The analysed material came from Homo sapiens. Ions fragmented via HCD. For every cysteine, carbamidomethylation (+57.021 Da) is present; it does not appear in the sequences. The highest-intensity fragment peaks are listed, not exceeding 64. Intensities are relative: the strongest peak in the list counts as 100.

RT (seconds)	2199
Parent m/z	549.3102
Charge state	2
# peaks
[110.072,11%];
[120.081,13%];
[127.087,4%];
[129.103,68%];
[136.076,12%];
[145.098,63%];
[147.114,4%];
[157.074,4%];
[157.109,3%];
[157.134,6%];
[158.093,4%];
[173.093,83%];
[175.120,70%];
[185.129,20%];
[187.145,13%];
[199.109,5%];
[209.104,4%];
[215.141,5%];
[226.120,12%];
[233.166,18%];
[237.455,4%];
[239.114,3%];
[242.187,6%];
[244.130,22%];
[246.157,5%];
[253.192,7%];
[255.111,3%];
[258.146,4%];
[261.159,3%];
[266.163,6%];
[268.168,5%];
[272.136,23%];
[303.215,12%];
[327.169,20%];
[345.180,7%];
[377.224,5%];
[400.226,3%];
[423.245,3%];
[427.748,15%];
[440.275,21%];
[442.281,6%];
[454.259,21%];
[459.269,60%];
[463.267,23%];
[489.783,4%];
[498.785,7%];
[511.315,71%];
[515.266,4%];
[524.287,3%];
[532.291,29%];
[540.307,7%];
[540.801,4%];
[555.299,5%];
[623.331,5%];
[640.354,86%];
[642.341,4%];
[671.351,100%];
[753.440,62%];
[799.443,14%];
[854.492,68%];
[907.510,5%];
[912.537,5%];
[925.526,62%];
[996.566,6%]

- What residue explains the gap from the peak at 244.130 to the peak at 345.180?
  The distance between the peaks is 101.050, which fits the residue mass of threonine (T), 101.048.

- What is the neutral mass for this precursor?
  The m/z less the proton mass (1.00728), all multiplied by 2, is 1096.606 Da.

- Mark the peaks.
  m/z 175.120: y1+
m/z 303.215: y2+
m/z 440.275: y3+
m/z 511.315: y4+
m/z 640.354: y5+
m/z 753.440: y6+
m/z 377.224: y6++
m/z 854.492: y7+
m/z 427.748: y7++
m/z 925.526: y8+
m/z 463.267: y8++
m/z 996.566: y9+
m/z 498.785: y9++
m/z 173.093: b2+
m/z 244.130: b3+
m/z 345.180: b4+
m/z 157.109: y1-H2O+
m/z 158.093: y1-NH3+
m/z 423.245: y3-NH3+
m/z 623.331: y5-NH3+
m/z 907.510: y8-H2O+
m/z 454.259: y8-H2O++
m/z 489.783: y9-H2O++
m/z 226.120: b3-H2O+
m/z 327.169: b4-H2O+
m/z 145.098: a2+
m/z 540.307: precursor-H2O++
m/z 540.801: precursor-NH3++
m/z 187.145: internal-TL-CO
m/z 209.104: internal-AH
m/z 215.141: internal-TL
m/z 266.163: internal-HK
m/z 110.072: imm(H)

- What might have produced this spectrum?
  TAATLEAHKR
Reliability: confident

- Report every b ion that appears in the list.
  b2, b3 and b4.

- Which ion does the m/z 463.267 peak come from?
  The peak at m/z 463.267 is y8++: the last 8 residues (ATLEAHKR), charge 2+.

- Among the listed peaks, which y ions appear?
  y1, y2, y3, y4, y5, y6, y7, y8 and y9.

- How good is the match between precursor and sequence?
  Theory gives m/z 549.3067; the error is then +6.3 ppm.